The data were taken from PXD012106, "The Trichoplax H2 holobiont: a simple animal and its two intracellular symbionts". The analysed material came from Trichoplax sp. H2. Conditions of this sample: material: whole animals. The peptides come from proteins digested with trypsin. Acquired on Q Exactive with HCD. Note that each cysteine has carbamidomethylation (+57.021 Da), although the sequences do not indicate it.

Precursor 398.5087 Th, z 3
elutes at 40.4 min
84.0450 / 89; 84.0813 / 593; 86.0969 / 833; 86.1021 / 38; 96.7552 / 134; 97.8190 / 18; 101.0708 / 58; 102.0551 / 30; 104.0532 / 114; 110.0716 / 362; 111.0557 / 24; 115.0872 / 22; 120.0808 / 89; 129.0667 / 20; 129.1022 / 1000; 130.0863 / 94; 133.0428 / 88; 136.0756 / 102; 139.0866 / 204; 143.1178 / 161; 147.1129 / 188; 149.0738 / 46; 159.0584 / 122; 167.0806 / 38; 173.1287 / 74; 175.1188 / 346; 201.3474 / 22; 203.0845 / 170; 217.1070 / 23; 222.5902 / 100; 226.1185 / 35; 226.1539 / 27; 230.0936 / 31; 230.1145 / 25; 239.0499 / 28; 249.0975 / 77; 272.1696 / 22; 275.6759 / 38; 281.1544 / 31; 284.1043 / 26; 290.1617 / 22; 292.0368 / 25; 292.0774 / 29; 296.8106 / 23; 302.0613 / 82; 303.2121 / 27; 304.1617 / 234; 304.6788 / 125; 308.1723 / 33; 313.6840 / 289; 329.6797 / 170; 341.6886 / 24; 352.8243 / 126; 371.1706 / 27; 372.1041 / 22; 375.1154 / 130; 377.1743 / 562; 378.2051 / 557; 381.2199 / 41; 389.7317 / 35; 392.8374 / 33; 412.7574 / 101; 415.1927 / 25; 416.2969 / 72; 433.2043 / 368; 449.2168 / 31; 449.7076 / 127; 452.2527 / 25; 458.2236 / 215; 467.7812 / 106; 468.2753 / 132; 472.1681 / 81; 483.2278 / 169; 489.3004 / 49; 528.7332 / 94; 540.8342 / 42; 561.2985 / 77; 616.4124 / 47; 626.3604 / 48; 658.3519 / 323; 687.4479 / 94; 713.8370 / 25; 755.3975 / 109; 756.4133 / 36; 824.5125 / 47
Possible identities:
1. M[+15.9949]MCPPKEER, about even
2. MM[+15.9949]CPPKEER, less likely
Too few site-determining ions to place the modification firmly.
Matched peaks (top candidate):
84.05  imm E-H2O
84.08  imm K-NH3
102.06  imm E
104.05  imm M
133.04  imm C(cam)
175.12  y1
217.11  y3^2
281.15  y4^2
304.16  y2
329.68  y5^2
375.12  b3-CH4SO
377.17  precursor-CH4SO^3
378.21  y6^2
392.84  precursor-NH3^3
415.19  y3-H2O
433.20  y3
449.22  y7-H2O^2
449.71  y7-NH3^2
452.25  int(PPKE)
458.22  y7^2
472.17  b4-CH4SO
561.30  y4
658.35  y5
755.40  y6